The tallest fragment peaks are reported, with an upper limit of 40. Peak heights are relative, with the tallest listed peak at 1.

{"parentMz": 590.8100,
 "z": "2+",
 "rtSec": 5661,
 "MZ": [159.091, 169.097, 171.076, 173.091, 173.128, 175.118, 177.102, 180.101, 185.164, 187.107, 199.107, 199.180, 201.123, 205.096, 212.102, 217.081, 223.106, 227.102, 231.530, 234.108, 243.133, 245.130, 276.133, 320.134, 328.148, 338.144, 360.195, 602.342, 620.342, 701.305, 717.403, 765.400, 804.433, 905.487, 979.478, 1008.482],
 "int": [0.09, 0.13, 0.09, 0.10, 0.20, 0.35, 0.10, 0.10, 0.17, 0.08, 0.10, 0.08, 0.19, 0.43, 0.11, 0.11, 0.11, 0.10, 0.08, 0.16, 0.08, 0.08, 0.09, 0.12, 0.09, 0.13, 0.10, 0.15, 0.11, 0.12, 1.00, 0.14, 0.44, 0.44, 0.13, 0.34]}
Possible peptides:
1. FGATSPFIQGR [0.99]
PTMs: none
Elemental formula: C54H81N15O15
Theoretical neutral mass: 1179.6037 Da
Backbone bonds with an ion: 7 of 10
Fragment annotation:
| m/z | ion |
|---|---|
| 173.091 | int(AT) |
| 175.118 | y1 |
| 177.102 | a2 |
| 205.096 | b2 |
| 245.130 | int(PF) |
| 276.133 | b3 |
| 360.195 | y3 |
| 620.342 | y5 |
| 717.403 | y6 |
| 804.433 | y7 |
| 905.487 | y8 |

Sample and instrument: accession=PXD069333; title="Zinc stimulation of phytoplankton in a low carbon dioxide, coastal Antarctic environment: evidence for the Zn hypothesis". Shipboard incubation experiments with natural coastal Antarctic phytoplankton communities tested whether zinc, iron and vitamin B12 limit growth. Seawater was amended with iron, zinc, B12, combinations, or the iron chelator desferrioxamine B, and the biomass was analysed by metaproteomics to detect zinc and iron stress proteins. Sample conditions: organism: marine phytoplankton community (marine metagenome); material: seawater particulate biomass on GFF filter; setting: coastal Antarctic surface ocean, shipboard incubation. The protease used was trypsin. Acquired on Orbitrap Fusion.